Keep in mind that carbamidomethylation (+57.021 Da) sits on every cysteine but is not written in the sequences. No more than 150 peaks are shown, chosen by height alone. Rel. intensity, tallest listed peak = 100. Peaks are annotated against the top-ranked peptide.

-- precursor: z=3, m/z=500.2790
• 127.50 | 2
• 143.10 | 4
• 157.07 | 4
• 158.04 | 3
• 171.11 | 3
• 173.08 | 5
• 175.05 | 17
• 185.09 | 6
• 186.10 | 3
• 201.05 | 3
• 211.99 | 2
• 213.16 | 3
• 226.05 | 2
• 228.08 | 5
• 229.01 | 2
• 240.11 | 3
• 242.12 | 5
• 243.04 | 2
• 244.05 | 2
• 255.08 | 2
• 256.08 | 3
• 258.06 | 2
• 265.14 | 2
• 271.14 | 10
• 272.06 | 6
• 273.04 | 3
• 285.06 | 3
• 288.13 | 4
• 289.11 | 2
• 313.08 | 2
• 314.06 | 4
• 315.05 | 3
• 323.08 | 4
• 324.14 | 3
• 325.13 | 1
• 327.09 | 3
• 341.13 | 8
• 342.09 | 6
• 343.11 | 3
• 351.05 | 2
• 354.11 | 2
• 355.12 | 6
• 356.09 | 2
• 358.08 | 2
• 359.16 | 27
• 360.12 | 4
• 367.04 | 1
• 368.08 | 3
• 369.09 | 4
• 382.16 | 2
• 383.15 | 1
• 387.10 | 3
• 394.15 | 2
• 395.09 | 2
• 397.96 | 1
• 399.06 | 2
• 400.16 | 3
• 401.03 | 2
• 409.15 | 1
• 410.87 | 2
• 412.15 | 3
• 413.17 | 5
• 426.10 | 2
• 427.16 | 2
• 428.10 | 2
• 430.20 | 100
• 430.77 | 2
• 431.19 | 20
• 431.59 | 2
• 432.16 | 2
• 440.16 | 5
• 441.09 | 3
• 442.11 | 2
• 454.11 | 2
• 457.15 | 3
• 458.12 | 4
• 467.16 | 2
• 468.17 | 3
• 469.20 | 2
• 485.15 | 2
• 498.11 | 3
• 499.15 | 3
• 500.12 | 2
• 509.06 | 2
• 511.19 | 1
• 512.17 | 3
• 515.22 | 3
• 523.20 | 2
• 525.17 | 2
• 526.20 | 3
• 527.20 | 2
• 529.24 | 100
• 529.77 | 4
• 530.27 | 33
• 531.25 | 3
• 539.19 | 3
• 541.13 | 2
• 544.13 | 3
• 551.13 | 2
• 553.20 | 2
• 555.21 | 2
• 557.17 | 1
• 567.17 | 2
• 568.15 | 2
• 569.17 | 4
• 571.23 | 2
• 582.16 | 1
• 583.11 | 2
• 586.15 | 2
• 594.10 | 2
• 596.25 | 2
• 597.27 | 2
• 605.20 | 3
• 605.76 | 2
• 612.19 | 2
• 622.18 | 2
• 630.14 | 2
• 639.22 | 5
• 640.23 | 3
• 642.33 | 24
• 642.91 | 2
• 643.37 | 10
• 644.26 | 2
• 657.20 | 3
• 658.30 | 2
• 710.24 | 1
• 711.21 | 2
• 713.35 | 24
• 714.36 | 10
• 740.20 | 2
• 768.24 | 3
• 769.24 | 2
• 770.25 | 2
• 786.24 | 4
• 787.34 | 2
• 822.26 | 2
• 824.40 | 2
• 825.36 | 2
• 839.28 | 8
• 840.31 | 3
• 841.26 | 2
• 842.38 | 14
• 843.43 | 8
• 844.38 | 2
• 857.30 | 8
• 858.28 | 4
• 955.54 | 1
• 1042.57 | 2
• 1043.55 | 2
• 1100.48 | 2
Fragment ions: 175.05 (y_1); 288.13 (y_2); 359.16 (y_3); 430.20 (y_4); 529.24 (y_5); 642.33 (y_6); 713.35 (y_7); 842.38 (y_8); 400.16 (b_4); 457.15 (b_5); 544.13 (b_6); 657.20 (b_7); 786.24 (b_8); 857.30 (b_9); 157.07 (y_1-H2O); 271.14 (y_2-NH3); 341.13 (y_3-H2O); 360.12 (y_3 M+1); 714.36 (y_7 M+1); 787.34 (b_8 M+1); 843.43 (y_8 M+1); 858.28 (b_9 M+1)
Best candidate: GDVQGSIEAIVAALR
Match probability: 0.99
Modified residues: none
Theoretical neutral mass: 1497.8151 Da
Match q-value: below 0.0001
Protein match: Translation initiation factor IF-2 (infB, Q10XM3)
Precursor neutral mass: 1497.815 Da
Order not shown by the fragments: G1-Q4

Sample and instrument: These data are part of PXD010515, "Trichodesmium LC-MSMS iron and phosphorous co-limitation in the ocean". Source species: Trichodesmium erythraeum IMS101. Sample conditions: strain: IMS101. enzyme=trypsin. Instrument: Orbitrap Fusion. Fragments were measured at unit resolution, so match them within 0.5 m/z.